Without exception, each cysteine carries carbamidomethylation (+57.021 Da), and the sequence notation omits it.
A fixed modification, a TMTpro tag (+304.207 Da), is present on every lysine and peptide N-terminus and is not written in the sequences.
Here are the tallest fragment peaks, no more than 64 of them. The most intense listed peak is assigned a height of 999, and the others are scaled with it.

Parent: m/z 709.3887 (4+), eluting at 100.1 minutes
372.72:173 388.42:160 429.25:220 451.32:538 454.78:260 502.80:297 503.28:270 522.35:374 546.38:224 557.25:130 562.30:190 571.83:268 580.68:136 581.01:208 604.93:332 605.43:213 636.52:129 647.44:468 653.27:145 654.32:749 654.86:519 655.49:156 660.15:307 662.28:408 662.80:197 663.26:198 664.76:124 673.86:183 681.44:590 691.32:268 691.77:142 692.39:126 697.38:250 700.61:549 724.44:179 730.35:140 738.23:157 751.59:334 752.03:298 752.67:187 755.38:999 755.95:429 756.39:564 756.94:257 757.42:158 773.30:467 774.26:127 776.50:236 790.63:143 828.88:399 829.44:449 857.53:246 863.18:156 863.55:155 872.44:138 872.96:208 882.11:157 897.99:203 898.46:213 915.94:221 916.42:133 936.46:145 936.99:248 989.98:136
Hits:
* SAALPIFSSFVSNWDEATKR - almost certain, 99%
Modified residues: only the fixed ones; Chemical formula: C117[13C]14H202N28[15N]4O37; Error: -0.1 ppm; Intensity explained: 16%; Backbone bonds with an ion: 6 of 19; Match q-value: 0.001; Source protein: Ribosomal L1 domain-containing protein 1 (RSL1D1, O76021); Position in protein: 258-277; Observed mass: 2833.526 Da
Ion assignments: 647.44 is b4 | 660.15 is y14+++ | 755.38 is y10++ | 828.88 is y11++ | 857.53 is b6 | 872.44 is y12++ | 915.94 is y13++

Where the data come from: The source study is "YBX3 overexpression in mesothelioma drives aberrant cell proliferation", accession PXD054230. This sample is of Homo sapiens origin. OOPS (AGPC phase partition) interfaces and inputs solubilised in RapiGest, reduced, alkylated, trypsin digested, TMTpro labelled, high-pH reverse-phase fractionated; nano-LC C18 on Orbitrap Eclipse, DDA with TMT MS2/MS3. Recorded for this sample: material: cultured cells; mixed conditions: mesothelioma patient-derived cell lines 7T, 8T, 13T and healthy primary control cells. The peptides come from proteins digested with trypsin. Fragmentation was done with CID. Fragment tolerance: 0.5 m/z.